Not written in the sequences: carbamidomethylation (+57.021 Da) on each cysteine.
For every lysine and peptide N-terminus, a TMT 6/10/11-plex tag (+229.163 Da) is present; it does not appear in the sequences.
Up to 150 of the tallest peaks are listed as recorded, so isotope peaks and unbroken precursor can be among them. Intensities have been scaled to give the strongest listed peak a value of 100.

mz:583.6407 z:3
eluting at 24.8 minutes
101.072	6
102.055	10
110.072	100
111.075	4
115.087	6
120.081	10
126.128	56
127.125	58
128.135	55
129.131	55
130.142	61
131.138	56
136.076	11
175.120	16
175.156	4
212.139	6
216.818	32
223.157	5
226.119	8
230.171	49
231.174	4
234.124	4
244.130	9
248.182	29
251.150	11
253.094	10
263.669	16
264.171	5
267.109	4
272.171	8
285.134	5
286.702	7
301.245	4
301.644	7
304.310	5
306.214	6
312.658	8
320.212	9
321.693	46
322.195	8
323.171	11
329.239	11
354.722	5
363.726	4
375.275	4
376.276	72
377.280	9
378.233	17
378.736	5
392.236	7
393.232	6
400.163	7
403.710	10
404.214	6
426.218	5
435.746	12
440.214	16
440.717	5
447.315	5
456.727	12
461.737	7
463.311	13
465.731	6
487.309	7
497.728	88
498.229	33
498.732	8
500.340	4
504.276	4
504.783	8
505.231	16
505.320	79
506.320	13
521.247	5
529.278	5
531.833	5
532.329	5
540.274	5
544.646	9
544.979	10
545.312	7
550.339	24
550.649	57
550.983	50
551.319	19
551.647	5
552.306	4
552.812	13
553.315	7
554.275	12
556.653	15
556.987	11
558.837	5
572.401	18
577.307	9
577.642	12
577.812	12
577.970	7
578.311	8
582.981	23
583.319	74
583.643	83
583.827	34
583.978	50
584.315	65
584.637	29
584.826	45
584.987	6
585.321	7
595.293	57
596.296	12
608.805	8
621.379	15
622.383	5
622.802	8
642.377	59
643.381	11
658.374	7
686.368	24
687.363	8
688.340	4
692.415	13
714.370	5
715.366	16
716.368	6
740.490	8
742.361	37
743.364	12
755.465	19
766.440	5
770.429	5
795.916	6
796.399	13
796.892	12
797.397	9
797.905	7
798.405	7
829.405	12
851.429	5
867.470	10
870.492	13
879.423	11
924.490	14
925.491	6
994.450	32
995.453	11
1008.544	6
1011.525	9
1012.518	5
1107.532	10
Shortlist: {"YSDFHDLHEK": "99%"}
Molecular formula: C74[13C]8H119N17[15N]2O23
Precursor mass error: +3.9 ppm
Intensity explained: 59%
Cleavages seen: 8 of 9
Taxon: Rattus norvegicus
Observed mass: 1747.900 Da
Peak annotations:
Imm-E	102.055
Imm-H	110.072
Imm-H isotope	111.075
Imm-F	120.081
reporter ion	126.128
reporter ion	127.125
reporter ion	128.135
reporter ion	129.131
reporter ion	130.142
reporter ion	131.138
Imm-Y	136.076
int(LH-CO)	223.157
intact tag	230.171
intact tag isotope	231.174
int(LH)	251.150
int(HD)	253.094
int(HE)	267.109
int(FH)	285.134
y3 2+	321.693
y3 2+ isotope	322.195
y1	376.276
y1 isotope	377.280
y4 2+	378.233
y4 2+ isotope	378.736
b1	393.232
int(DFH)	400.163
y5 2+	435.746
b5 2+	440.214
b5 2+ isotope	440.717
y2-H2O	487.309
b6 2+	497.728
b6 2+ isotope	498.229
b6 2+ 2nd isotope	498.732
y6 2+	504.276
y2	505.320
y2 isotope	506.320
b7 2+	554.275
precursor-H2O 3+	577.642
y7 2+	577.812
y7 2+ isotope	578.311
precursor 3+	583.643
precursor 3+ isotope	583.978
precursor 3+ 2nd isotope	584.315
b3	595.293
b3 isotope	596.296
b8 2+	622.802
y3	642.377
y3 isotope	643.381
a4	714.370
b4	742.361
b4 isotope	743.364
y4	755.465
a5	851.429
y5	870.492
b5	879.423
b6	994.450
b6 isotope	995.453
b7	1107.532

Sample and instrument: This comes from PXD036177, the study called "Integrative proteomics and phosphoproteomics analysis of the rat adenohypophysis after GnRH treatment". Sample origin: Rattus norvegicus. Sample details: material: adenohypophysis; multiplexed conditions: negative control and GnRH (gonadorelin) treated. Proteins were cut into peptides with trypsin. Mass spectrometer: Q Exactive HF. Fragmentation method: HCD.